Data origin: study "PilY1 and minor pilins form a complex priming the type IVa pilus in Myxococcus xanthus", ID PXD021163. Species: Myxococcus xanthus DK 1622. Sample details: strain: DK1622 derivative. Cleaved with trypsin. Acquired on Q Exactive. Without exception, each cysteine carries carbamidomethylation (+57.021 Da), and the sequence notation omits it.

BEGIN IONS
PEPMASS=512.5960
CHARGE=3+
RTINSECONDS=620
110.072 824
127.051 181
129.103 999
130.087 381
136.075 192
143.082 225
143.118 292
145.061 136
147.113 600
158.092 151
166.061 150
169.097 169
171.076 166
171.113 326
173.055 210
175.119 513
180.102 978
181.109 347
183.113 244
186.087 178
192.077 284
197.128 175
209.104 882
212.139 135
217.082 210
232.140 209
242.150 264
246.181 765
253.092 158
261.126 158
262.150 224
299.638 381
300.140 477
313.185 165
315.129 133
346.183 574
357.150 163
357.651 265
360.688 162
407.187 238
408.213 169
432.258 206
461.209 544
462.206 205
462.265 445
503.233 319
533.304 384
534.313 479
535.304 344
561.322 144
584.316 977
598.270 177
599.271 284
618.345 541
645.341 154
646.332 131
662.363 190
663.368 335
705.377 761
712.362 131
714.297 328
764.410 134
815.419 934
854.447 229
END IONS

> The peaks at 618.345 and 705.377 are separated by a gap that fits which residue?
The step is 87.032; serine (S) has residue mass 87.032 and matches it.

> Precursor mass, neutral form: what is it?
Taking the proton mass 1.00728 off the m/z and then multiplying by 3 gives 1534.766 Da.

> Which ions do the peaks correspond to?
147.11 (y_1), 246.18 (y_2), 561.32 (y_5), 618.35 (y_6), 705.38 (y_7), 261.13 (b_2), 129.10 (y_1-H2O), 130.09 (y_1-NH3), 815.42 (y_8-H2O), 408.21 (y_8-H2O^2), 197.13 (b_2-CH4SO), 315.13 (int. QEG)

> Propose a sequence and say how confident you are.
LM[Oxidation]KQEGQSGVSEVK
How sure: confident, 99%